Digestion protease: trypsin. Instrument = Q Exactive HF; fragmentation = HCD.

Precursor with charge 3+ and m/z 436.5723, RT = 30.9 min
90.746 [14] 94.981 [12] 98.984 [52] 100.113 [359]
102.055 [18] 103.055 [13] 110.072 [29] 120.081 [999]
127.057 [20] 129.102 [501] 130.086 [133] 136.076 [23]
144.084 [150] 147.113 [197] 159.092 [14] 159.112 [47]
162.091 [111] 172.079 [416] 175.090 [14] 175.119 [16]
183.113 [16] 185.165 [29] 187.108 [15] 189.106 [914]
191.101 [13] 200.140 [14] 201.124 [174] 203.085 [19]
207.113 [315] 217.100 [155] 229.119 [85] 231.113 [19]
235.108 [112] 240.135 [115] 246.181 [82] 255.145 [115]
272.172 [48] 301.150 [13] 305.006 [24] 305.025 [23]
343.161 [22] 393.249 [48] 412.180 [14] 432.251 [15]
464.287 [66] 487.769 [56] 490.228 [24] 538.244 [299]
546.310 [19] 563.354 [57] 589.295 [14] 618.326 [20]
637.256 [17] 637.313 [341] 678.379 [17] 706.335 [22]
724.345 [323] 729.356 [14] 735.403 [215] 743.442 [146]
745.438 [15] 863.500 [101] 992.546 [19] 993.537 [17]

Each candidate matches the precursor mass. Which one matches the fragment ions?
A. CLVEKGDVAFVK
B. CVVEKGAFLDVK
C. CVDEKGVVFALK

A, CLVEKGDVAFVK. Matched b and y ions: 12 for A, 3 for B and 2 for C.

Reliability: 0.99
Fragment ions: y1+ 147.113 | y2+ 246.181 | y3+ 393.249 | y4+ 464.287 | y5+ 563.354 | y6+ 678.379 | y7+ 735.403 | y8+ 863.500 | y8++ 432.251 | y9+ 992.546 | y10++ 546.310 | b2+ 217.100 | y1-H2O+ 129.102 | y1-NH3+ 130.086 | y9-H2O++ 487.769 | a2+ 189.106 | int. VE-CO 201.124 | int. VE 229.119 | int. KGD 301.150 | int. GDVA 343.161 | imm E 102.055 | imm F 120.081